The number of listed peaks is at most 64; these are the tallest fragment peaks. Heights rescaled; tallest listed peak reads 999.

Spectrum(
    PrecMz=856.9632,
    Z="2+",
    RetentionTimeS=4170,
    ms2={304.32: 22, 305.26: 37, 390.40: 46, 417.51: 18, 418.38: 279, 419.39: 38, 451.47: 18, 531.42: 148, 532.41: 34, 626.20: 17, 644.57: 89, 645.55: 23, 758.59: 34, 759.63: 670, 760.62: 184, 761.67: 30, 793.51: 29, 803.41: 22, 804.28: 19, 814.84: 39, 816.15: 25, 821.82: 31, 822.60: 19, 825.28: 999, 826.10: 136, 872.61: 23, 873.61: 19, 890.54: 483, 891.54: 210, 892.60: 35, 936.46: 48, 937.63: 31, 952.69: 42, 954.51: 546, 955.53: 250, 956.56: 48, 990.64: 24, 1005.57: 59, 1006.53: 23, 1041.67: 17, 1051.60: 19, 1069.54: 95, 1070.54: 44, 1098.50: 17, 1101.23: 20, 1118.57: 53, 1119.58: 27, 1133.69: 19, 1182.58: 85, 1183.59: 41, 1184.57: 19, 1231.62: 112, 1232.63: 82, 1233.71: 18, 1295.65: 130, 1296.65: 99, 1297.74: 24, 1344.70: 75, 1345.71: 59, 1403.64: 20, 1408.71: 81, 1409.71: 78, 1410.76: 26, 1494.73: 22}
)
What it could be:
* [iTRAQ8plex]-IILDPM[Oxidation]TFSEAR: 90%
Modifications: an iTRAQ 8-plex tag on the N-terminus and oxidation on M6
Formula: C69[13C]7H125N18[15N]O23S
Theoretical neutral mass: 1711.9122 Da
Mass error: -0.2 ppm
Explained intensity: 47%
Bonds covered: 4 of 11
Residues whose order the peaks leave open: P5-R12
Peak labels: 390.40 [a1] | 418.38 [b1] | 419.39 [b1 isotope] | 531.42 [b2] | 532.41 [b2 isotope] | 644.57 [b3] | 645.55 [b3 isotope] | 759.63 [b4] | 760.62 [b4 isotope] | 936.46 [y8-H2O] | 937.63 [y8-H2O isotope] | 954.51 [y8] | 955.53 [y8 isotope] | 1069.54 [y9] | 1070.54 [y9 isotope] | 1182.58 [y10] | 1183.59 [y10 isotope] | 1295.65 [y11] | 1296.65 [y11 isotope]

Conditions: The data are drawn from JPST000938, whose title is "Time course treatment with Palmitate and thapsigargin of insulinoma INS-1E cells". The material is from Rattus rattus. Sample details: material: INS-1E insulinoma cells; strain: INS-1E. Proteins were proteolysed with trypsin. Acquisition: CID on LTQ Orbitrap Velos. Expect fragment mass errors of up to 0.5 m/z.